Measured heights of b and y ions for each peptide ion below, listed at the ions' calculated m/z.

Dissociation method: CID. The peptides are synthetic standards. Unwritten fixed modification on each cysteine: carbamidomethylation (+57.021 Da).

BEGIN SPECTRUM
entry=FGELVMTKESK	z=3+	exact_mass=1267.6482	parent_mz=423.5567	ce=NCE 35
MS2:
m/z = 147.113 ab = 7 annotation = y1
m/z = 205.097 ab = 17 annotation = b2
m/z = 234.145 ab = 17 annotation = y2
m/z = 296.669 ab = 4 annotation = y5++
m/z = 334.140 ab = 9 annotation = b3
m/z = 362.189 ab = 8 annotation = y6++
m/z = 363.187 ab = 2 annotation = y3
m/z = 411.723 ab = 20 annotation = y7++
m/z = 447.224 ab = 3 annotation = b4
m/z = 468.265 ab = 26 annotation = y8++
m/z = 491.282 ab = 5 annotation = y4
m/z = 518.263 ab = 11 annotation = b9++
m/z = 532.786 ab = 44 annotation = y9++
m/z = 546.292 ab = 4 annotation = b5
m/z = 561.779 ab = 100 annotation = b10++
m/z = 592.330 ab = 5 annotation = y5
m/z = 677.333 ab = 1 annotation = b6
m/z = 723.371 ab = 6 annotation = y6
m/z = 822.439 ab = 2 annotation = y7
END SPECTRUM

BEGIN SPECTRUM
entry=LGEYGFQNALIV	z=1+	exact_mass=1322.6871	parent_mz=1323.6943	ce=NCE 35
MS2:
m/z = 657.393 ab = 2 annotation = y6
m/z = 667.309 ab = 2 annotation = b6
m/z = 795.367 ab = 6 annotation = b7
m/z = 909.410 ab = 5 annotation = b8
m/z = 980.447 ab = 17 annotation = b9
m/z = 1024.546 ab = 2 annotation = y9
m/z = 1093.531 ab = 49 annotation = b10
m/z = 1206.615 ab = 100 annotation = b11
END SPECTRUM

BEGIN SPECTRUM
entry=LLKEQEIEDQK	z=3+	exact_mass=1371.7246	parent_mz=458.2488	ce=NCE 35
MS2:
m/z = 147.113 ab = 3 annotation = y1
m/z = 195.603 ab = 2 annotation = y3++
m/z = 227.175 ab = 16 annotation = b2
m/z = 242.660 ab = 4 annotation = b4++
m/z = 260.124 ab = 3 annotation = y4++
m/z = 275.171 ab = 24 annotation = y2
m/z = 306.689 ab = 2 annotation = b5++
m/z = 316.666 ab = 8 annotation = y5++
m/z = 355.270 ab = 3 annotation = b3
m/z = 371.211 ab = 14 annotation = b6++
m/z = 390.198 ab = 9 annotation = y3
m/z = 427.753 ab = 16 annotation = b7++
m/z = 445.217 ab = 6 annotation = y7++
m/z = 484.313 ab = 3 annotation = b4
m/z = 492.274 ab = 2 annotation = b8++
m/z = 519.241 ab = 39 annotation = y4
m/z = 549.787 ab = 42 annotation = b9++
m/z = 573.786 ab = 100 annotation = y9++
m/z = 612.372 ab = 7 annotation = b5
m/z = 613.817 ab = 5 annotation = b10++
m/z = 630.328 ab = 87 annotation = y10++
m/z = 632.325 ab = 19 annotation = y5
m/z = 741.414 ab = 18 annotation = b6
m/z = 761.368 ab = 4 annotation = y6
m/z = 854.498 ab = 4 annotation = b7
END SPECTRUM

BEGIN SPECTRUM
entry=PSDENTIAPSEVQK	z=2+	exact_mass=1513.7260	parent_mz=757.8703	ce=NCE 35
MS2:
m/z = 275.171 ab = 3 annotation = y2
m/z = 300.119 ab = 5 annotation = b3
m/z = 374.240 ab = 5 annotation = y3
m/z = 429.162 ab = 12 annotation = b4
m/z = 503.282 ab = 3 annotation = y4
m/z = 543.205 ab = 12 annotation = b5
m/z = 543.793 ab = 2 annotation = y10++
m/z = 590.314 ab = 6 annotation = y5
m/z = 608.314 ab = 3 annotation = y11++
m/z = 644.252 ab = 5 annotation = b6
m/z = 687.367 ab = 100 annotation = y6
m/z = 828.373 ab = 18 annotation = b8
m/z = 871.488 ab = 32 annotation = y8
m/z = 972.536 ab = 15 annotation = y9
m/z = 1086.579 ab = 14 annotation = y10
m/z = 1141.501 ab = 3 annotation = b11
m/z = 1215.622 ab = 4 annotation = y11
m/z = 1240.569 ab = 4 annotation = b12
m/z = 1330.649 ab = 4 annotation = y12
m/z = 1368.628 ab = 3 annotation = b13
m/z = 1417.681 ab = 1 annotation = y13
END SPECTRUM

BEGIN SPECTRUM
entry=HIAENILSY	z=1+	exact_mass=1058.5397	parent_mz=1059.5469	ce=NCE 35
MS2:
m/z = 322.187 ab = 2 annotation = b3
m/z = 451.230 ab = 10 annotation = b4
m/z = 565.273 ab = 23 annotation = b5
m/z = 609.324 ab = 2 annotation = y5
m/z = 678.357 ab = 97 annotation = b6
m/z = 738.367 ab = 1 annotation = y6
m/z = 791.441 ab = 100 annotation = b7
m/z = 809.404 ab = 5 annotation = y7
m/z = 878.473 ab = 78 annotation = b8
m/z = 922.488 ab = 2 annotation = y8
END SPECTRUM

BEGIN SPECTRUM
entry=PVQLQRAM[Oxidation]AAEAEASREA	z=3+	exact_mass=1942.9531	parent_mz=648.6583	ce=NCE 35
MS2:
m/z = 197.128 ab = 3 annotation = b2
m/z = 325.187 ab = 9 annotation = b3
m/z = 361.719 ab = 2 annotation = b6++
m/z = 375.199 ab = 4 annotation = y3
m/z = 397.238 ab = 2 annotation = b7++
m/z = 431.699 ab = 2 annotation = y8++
m/z = 438.271 ab = 5 annotation = b4
m/z = 462.231 ab = 14 annotation = y4
m/z = 467.217 ab = 1 annotation = y9++
m/z = 470.755 ab = 7 annotation = b8++
m/z = 502.736 ab = 2 annotation = y10++
m/z = 506.274 ab = 13 annotation = b9++
m/z = 533.268 ab = 23 annotation = y5
m/z = 541.792 ab = 19 annotation = b10++
m/z = 566.330 ab = 7 annotation = b5
m/z = 576.253 ab = 19 annotation = y11++
m/z = 606.314 ab = 29 annotation = b11++
m/z = 641.832 ab = 2 annotation = b12++
m/z = 662.310 ab = 17 annotation = y6
m/z = 689.823 ab = 8 annotation = y13++
m/z = 706.354 ab = 22 annotation = b13++
m/z = 722.431 ab = 4 annotation = b6
m/z = 733.348 ab = 28 annotation = y7
m/z = 741.872 ab = 17 annotation = b14++
m/z = 753.852 ab = 21 annotation = y14++
m/z = 785.388 ab = 8 annotation = b15++
m/z = 793.468 ab = 4 annotation = b7
m/z = 810.394 ab = 44 annotation = y15++
m/z = 862.390 ab = 18 annotation = y8
m/z = 863.439 ab = 28 annotation = b16++
m/z = 874.423 ab = 100 annotation = y16++
m/z = 923.957 ab = 16 annotation = y17++
m/z = 927.960 ab = 14 annotation = b17++
m/z = 933.427 ab = 6 annotation = y9
m/z = 940.503 ab = 3 annotation = b8
m/z = 1004.464 ab = 4 annotation = y10
m/z = 1011.540 ab = 2 annotation = b9
m/z = 1082.578 ab = 2 annotation = b10
m/z = 1151.500 ab = 1 annotation = y11
END SPECTRUM

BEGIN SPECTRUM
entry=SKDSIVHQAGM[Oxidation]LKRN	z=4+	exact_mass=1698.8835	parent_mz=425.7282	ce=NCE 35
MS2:
m/z = 216.134 ab = 4 annotation = b2
m/z = 266.142 ab = 1 annotation = b5++
m/z = 289.162 ab = 2 annotation = y2
m/z = 315.676 ab = 3 annotation = b6++
m/z = 331.161 ab = 4 annotation = b3
m/z = 357.522 ab = 14 annotation = y9+++
m/z = 367.703 ab = 1 annotation = y6++
m/z = 384.206 ab = 9 annotation = b7++
m/z = 390.545 ab = 5 annotation = y10+++
m/z = 390.857 ab = 5 annotation = b11+++
m/z = 403.221 ab = 18 annotation = y7++
m/z = 417.257 ab = 28 annotation = y3
m/z = 418.193 ab = 8 annotation = b4
m/z = 448.235 ab = 2 annotation = b8++
m/z = 457.250 ab = 19 annotation = y12+++
m/z = 467.250 ab = 13 annotation = y8++
m/z = 471.250 ab = 2 annotation = b13+++
m/z = 495.593 ab = 100 annotation = y13+++
m/z = 512.265 ab = 6 annotation = b10++
m/z = 523.284 ab = 5 annotation = b14+++
m/z = 530.341 ab = 4 annotation = y4
m/z = 531.277 ab = 4 annotation = b5
m/z = 535.780 ab = 12 annotation = y9++
m/z = 538.291 ab = 6 annotation = y14+++
m/z = 585.782 ab = 10 annotation = b11++
m/z = 630.346 ab = 4 annotation = b6
m/z = 641.856 ab = 2 annotation = y11++
m/z = 642.324 ab = 2 annotation = b12++
END SPECTRUM

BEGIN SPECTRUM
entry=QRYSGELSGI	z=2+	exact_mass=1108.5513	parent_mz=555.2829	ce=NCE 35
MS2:
m/z = 189.123 ab = 22 annotation = y2
m/z = 276.155 ab = 37 annotation = y3
m/z = 285.167 ab = 8 annotation = b2
m/z = 361.167 ab = 3 annotation = b6++
m/z = 389.239 ab = 22 annotation = y4
m/z = 417.709 ab = 13 annotation = b7++
m/z = 448.230 ab = 8 annotation = b3
m/z = 461.225 ab = 47 annotation = b8++
m/z = 489.736 ab = 100 annotation = b9++
m/z = 491.254 ab = 3 annotation = y9++
m/z = 518.282 ab = 8 annotation = y5
m/z = 535.262 ab = 10 annotation = b4
m/z = 575.304 ab = 7 annotation = y6
m/z = 592.284 ab = 5 annotation = b5
m/z = 662.336 ab = 10 annotation = y7
m/z = 721.326 ab = 33 annotation = b6
m/z = 825.399 ab = 12 annotation = y8
m/z = 834.410 ab = 80 annotation = b7
m/z = 921.442 ab = 55 annotation = b8
m/z = 978.464 ab = 25 annotation = b9
END SPECTRUM

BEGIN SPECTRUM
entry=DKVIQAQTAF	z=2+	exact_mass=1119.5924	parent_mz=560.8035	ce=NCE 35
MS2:
m/z = 166.086 ab = 11 annotation = y1
m/z = 237.123 ab = 6 annotation = y2
m/z = 244.129 ab = 2 annotation = b2
m/z = 328.192 ab = 2 annotation = b6++
m/z = 338.171 ab = 14 annotation = y3
m/z = 343.198 ab = 8 annotation = b3
m/z = 392.222 ab = 5 annotation = b7++
m/z = 442.745 ab = 3 annotation = b8++
m/z = 456.282 ab = 16 annotation = b4
m/z = 466.230 ab = 30 annotation = y4
m/z = 478.264 ab = 100 annotation = b9++
m/z = 503.290 ab = 2 annotation = y9++
m/z = 537.267 ab = 59 annotation = y5
m/z = 584.340 ab = 41 annotation = b5
m/z = 655.377 ab = 19 annotation = b6
m/z = 665.325 ab = 10 annotation = y6
m/z = 778.409 ab = 6 annotation = y7
m/z = 783.436 ab = 30 annotation = b7
m/z = 884.484 ab = 11 annotation = b8
m/z = 955.521 ab = 32 annotation = b9
END SPECTRUM

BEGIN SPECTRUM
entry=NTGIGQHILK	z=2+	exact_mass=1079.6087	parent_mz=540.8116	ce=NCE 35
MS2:
m/z = 216.098 ab = 25 annotation = b2
m/z = 260.197 ab = 9 annotation = y2
m/z = 273.119 ab = 20 annotation = b3
m/z = 348.214 ab = 4 annotation = y6++
m/z = 373.281 ab = 9 annotation = y3
m/z = 386.203 ab = 14 annotation = b4
m/z = 404.756 ab = 5 annotation = y7++
m/z = 411.217 ab = 7 annotation = b8++
m/z = 433.266 ab = 50 annotation = y8++
m/z = 443.225 ab = 14 annotation = b5
m/z = 467.759 ab = 4 annotation = b9++
m/z = 483.790 ab = 46 annotation = y9++
m/z = 510.340 ab = 23 annotation = y4
m/z = 571.283 ab = 5 annotation = b6
m/z = 638.398 ab = 11 annotation = y5
m/z = 695.420 ab = 100 annotation = y6
m/z = 708.342 ab = 30 annotation = b7
m/z = 808.504 ab = 18 annotation = y7
m/z = 821.426 ab = 18 annotation = b8
m/z = 865.525 ab = 59 annotation = y8
m/z = 934.510 ab = 18 annotation = b9
END SPECTRUM

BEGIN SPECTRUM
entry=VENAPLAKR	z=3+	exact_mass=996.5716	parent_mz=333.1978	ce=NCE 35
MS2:
m/z = 175.119 ab = 4 annotation = y1
m/z = 229.118 ab = 24 annotation = b2
m/z = 292.698 ab = 9 annotation = y5++
m/z = 303.214 ab = 2 annotation = y2
m/z = 328.216 ab = 14 annotation = y6++
m/z = 343.161 ab = 2 annotation = b3
m/z = 374.251 ab = 2 annotation = y3
m/z = 385.238 ab = 100 annotation = y7++
m/z = 414.198 ab = 5 annotation = b4
m/z = 449.759 ab = 38 annotation = y8++
m/z = 584.388 ab = 5 annotation = y5
END SPECTRUM

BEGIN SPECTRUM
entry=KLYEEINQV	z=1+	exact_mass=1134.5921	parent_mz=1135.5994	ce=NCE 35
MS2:
m/z = 360.188 ab = 1 annotation = y3
m/z = 405.250 ab = 3 annotation = b3
m/z = 534.292 ab = 7 annotation = b4
m/z = 602.314 ab = 3 annotation = y5
m/z = 663.335 ab = 21 annotation = b5
m/z = 731.357 ab = 6 annotation = y6
m/z = 776.419 ab = 87 annotation = b6
m/z = 890.462 ab = 46 annotation = b7
m/z = 894.420 ab = 7 annotation = y7
m/z = 1007.504 ab = 6 annotation = y8
m/z = 1018.520 ab = 100 annotation = b8
END SPECTRUM

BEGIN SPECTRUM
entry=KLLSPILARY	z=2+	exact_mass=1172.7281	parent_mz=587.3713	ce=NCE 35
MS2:
m/z = 182.081 ab = 2 annotation = y1
m/z = 242.186 ab = 7 annotation = b2
m/z = 338.182 ab = 9 annotation = y2
m/z = 355.270 ab = 12 annotation = b3
m/z = 366.724 ab = 4 annotation = y6++
m/z = 383.265 ab = 2 annotation = b7++
m/z = 409.219 ab = 5 annotation = y3
m/z = 410.240 ab = 4 annotation = y7++
m/z = 442.302 ab = 23 annotation = b4
m/z = 496.834 ab = 26 annotation = b9++
m/z = 522.303 ab = 7 annotation = y4
m/z = 523.324 ab = 2 annotation = y9++
m/z = 635.388 ab = 4 annotation = y5
m/z = 652.439 ab = 3 annotation = b6
m/z = 732.440 ab = 96 annotation = y6
m/z = 765.523 ab = 4 annotation = b7
m/z = 819.472 ab = 71 annotation = y7
m/z = 836.560 ab = 3 annotation = b8
m/z = 932.556 ab = 100 annotation = y8
m/z = 1045.641 ab = 52 annotation = y9
END SPECTRUM